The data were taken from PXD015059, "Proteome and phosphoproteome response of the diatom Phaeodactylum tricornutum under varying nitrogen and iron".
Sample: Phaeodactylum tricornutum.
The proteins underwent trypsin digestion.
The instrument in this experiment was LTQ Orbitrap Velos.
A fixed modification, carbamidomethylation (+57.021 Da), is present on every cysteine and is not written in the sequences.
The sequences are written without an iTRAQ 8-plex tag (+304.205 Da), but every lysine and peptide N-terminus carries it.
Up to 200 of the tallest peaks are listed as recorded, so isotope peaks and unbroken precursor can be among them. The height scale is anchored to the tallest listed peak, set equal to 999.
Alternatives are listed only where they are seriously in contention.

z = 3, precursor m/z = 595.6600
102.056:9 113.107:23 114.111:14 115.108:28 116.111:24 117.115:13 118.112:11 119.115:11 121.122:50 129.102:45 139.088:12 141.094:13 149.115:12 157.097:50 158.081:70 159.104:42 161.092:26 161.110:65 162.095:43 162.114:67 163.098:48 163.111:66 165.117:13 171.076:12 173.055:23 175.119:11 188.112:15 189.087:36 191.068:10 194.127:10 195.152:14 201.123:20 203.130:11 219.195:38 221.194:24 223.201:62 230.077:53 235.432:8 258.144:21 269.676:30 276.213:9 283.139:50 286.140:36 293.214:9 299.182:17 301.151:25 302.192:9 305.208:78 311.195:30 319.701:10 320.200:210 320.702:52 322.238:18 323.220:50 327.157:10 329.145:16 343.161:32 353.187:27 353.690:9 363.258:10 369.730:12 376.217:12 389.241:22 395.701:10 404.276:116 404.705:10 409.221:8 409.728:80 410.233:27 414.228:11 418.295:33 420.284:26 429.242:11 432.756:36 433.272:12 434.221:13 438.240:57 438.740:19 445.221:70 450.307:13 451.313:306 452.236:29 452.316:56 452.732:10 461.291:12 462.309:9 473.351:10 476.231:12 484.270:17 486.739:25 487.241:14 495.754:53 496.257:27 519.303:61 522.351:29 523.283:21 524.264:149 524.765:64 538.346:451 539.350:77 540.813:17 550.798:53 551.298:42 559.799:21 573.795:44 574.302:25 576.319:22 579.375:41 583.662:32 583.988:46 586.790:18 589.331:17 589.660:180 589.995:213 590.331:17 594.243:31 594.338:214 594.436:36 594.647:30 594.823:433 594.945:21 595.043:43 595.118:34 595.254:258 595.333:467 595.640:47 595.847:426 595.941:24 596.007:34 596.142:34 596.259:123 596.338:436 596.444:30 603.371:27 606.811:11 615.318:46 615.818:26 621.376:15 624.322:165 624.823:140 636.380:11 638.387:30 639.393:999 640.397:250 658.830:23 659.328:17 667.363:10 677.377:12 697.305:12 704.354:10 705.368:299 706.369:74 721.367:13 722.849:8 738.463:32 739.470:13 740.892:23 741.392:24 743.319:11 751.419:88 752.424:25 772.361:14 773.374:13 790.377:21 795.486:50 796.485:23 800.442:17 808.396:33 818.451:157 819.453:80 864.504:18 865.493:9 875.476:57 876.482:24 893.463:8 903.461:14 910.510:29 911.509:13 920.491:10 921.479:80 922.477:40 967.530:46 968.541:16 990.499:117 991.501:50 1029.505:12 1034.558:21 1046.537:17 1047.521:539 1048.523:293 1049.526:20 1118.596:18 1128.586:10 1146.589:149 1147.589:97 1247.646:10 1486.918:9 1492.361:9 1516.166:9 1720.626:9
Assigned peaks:
mz,ion
451.313,y1+
538.346,y2+
269.676,y2++
639.393,y3+
320.200,y3++
738.463,y4+
369.730,y4++
795.486,y5+
910.510,y6+
967.530,y7+
484.270,y7++
540.813,y8++
404.276,b1+
519.303,b2+
576.319,b3+
705.368,b4+
818.451,b5+
875.476,b6+
990.499,b7+
1047.521,b8+
1146.589,b9+
1247.646,b10+
621.376,y3-H2O+
311.195,y3-H2O++
389.241,y5-H2O++
800.442,b5-H2O+
1029.505,b8-H2O+
1128.586,b9-H2O+
677.377,a4+
1118.596,a9+
589.660,parent-H2O+++
589.995,parent-NH3+++
129.102,int(GV-CO)
157.097,int(GV)
161.092,int(TS-CO)
171.076,int(TS-H2O)
173.055,int(DG)
189.087,int(TS)
201.123,int(VT)
230.077,int(GDG)
258.144,int(GVT)
286.140,int(LGD)
329.145,int(GDGV)
343.161,int(LGDG)
305.208,intact tag
113.107,tag reporter
114.111,tag reporter
115.108,tag reporter
116.111,tag reporter
117.115,tag reporter
118.112,tag reporter
119.115,tag reporter
121.122,tag reporter
320.702,y3++ iso1
452.316,y1+ iso1
539.350,y2+ iso1
590.331,parent-NH3+++ iso1
640.397,y3+ iso1
706.369,b4+ iso1
739.470,y4+ iso1
796.485,y5+ iso1
819.453,b5+ iso1
876.482,b6+ iso1
911.509,y6+ iso1
968.541,y7+ iso1
991.501,b7+ iso1
1048.523,b8+ iso1
1049.526,b8+ iso2
1147.589,b9+ iso1
Possible sequences:
1. VDGELGDGVTSK, 90%
Cleavages seen: 11 of 11
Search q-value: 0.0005
Protein match: 3-isopropylmalate dehydratase (PHATRDRAFT_24772, B7FPZ8)
Residues: 213-224
Order not shown by the fragments: none